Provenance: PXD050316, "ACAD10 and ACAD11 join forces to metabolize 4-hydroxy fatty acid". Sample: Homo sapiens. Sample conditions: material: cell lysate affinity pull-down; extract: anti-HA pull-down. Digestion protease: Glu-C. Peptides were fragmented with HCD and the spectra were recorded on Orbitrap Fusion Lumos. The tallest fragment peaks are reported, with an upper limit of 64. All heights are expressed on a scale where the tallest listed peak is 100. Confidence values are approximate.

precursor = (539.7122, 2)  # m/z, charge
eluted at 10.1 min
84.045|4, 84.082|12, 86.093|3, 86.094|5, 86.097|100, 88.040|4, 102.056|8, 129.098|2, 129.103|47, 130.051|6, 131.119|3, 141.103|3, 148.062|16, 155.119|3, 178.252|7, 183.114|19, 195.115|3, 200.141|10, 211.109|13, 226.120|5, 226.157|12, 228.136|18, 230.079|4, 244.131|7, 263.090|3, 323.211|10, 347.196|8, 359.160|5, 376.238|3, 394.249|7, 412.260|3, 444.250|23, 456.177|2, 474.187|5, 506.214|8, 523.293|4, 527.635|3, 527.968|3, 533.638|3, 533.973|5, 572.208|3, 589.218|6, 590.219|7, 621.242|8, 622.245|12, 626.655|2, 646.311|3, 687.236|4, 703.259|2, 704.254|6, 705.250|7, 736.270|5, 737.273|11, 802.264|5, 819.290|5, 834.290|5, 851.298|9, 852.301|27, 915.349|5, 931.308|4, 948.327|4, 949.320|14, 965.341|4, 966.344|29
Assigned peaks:
84.05	imm E-H2O
84.08	imm K-NH3
86.10	imm L/I
88.04	imm D
102.06	imm E
130.05	y1-H2O
148.06	y1
200.14	a2
211.11	b2-NH3
228.14	b2
263.09	y2
359.16	int(DDK)
474.19	int(DDDK)
506.21	y4
621.24	y5
736.27	y6
851.30	y7
965.34	y8
Hits:
1) LNDDDKDDE	99%
PTMs: none
Elemental formula: C41H63N11O23
Precursor mass error: +0.0 ppm
Bond coverage: 7 of 8
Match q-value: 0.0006
Taxon: Homo sapiens
Measured neutral mass: 1077.410 Da
Order not shown by the fragments: K6-D7